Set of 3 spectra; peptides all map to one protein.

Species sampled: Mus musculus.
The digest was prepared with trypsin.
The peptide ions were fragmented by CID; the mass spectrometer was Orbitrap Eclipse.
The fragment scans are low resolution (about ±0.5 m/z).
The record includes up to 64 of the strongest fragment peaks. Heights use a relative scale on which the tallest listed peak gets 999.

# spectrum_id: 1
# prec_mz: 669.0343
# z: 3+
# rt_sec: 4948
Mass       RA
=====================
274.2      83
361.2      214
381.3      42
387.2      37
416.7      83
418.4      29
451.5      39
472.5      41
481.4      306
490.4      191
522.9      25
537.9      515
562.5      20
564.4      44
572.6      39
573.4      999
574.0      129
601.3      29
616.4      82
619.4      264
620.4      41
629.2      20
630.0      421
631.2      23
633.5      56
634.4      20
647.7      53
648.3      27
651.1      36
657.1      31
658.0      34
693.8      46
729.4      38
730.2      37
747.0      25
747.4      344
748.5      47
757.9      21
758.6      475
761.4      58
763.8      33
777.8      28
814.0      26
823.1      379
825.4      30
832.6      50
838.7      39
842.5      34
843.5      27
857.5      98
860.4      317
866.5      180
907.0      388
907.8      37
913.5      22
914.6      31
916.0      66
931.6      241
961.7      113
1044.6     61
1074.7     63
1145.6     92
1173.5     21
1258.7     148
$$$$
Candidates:
1. [+304.2071]-LSGAQAELALQEESVR	confident, 99%
Peak identities: y2 at 274.2; y3 at 361.2; y4 at 490.4; y5 at 619.4; y6 at 747.4; y7 at 860.4; y8 at 931.6; y9 at 1044.6; y9(2+) at 522.9; b1 at 418.4; b3 at 562.5; b4 at 633.5; b5 at 761.4; b6 at 832.6; b6(2+) at 416.7; b7 at 961.7; b7(2+) at 481.4; b8 at 1074.7; b8(2+) at 537.9; b9 at 1145.6; b9(2+) at 573.4; b10 at 1258.7; b10(2+) at 630.0; b12(2+) at 758.6; b13(2+) at 823.1; b14(2+) at 866.5; y5-H2O at 601.3; y6-H2O at 729.4; y7-H2O at 842.5; y8-H2O at 913.5; y8-NH3 at 914.6; b4-NH3 at 616.4; b9-H2O(2+) at 564.4; b13-H2O(2+) at 814.0; b14-H2O(2+) at 857.5; b15-H2O(2+) at 907.0; y5 isotope at 620.4; b4 isotope at 634.4; y6 isotope at 748.5

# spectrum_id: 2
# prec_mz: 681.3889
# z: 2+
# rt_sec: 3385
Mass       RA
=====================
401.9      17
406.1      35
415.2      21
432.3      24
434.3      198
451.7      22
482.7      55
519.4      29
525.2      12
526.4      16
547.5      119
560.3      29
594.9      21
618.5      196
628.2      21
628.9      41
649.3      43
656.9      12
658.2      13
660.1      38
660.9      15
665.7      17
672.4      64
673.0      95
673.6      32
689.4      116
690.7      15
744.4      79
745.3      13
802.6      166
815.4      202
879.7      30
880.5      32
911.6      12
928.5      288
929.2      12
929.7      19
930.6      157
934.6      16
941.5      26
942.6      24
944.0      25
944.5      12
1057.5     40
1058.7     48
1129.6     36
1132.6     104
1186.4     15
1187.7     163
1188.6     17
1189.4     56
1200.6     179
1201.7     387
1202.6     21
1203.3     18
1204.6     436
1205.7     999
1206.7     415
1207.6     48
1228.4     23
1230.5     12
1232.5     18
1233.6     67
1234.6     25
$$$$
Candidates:
1. [+304.2071]-EIAALQQER	confident, 99%
Peak identities: y3 at 432.3; y4 at 560.3; y6 at 744.4; y7 at 815.4; y8 at 928.5; b1 at 434.3; b2 at 547.5; b3 at 618.5; b4 at 689.4; b5 at 802.6; b6 at 930.6; b7 at 1058.7; b8 at 1187.7; y3-NH3 at 415.2; a2 at 519.4; y6 isotope at 745.3; b8 isotope at 1188.6

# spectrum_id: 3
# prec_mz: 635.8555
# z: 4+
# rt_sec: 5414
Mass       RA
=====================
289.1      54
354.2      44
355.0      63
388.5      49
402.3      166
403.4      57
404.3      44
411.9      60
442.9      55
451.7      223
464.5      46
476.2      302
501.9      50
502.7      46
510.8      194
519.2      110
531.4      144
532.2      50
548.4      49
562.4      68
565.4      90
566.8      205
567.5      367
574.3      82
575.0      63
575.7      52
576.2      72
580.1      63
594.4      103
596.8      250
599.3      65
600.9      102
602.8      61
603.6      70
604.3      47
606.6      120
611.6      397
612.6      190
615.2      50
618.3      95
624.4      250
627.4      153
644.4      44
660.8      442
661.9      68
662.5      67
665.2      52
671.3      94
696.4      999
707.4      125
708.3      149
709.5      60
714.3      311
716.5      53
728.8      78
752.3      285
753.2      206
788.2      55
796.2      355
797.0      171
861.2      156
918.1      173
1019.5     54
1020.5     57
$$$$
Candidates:
1. [+304.2071]-MSALNESLAQDK[+304.2071]LELNR	confident, 99%
Peak identities: y2 at 289.1; y3 at 402.3; y4 at 531.4; y5 at 644.4; y8(2+) at 660.8; y11(2+) at 796.2; y12(3+) at 574.3; b3 at 594.4; b4 at 707.4; b9(2+) at 611.6; y5-NH3 at 627.4; b7-H2O at 1019.5; b7-NH3 at 1020.5; y3 isotope at 403.4; y4 isotope at 532.2

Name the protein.
Rootletin (Crocc, Q8CJ40).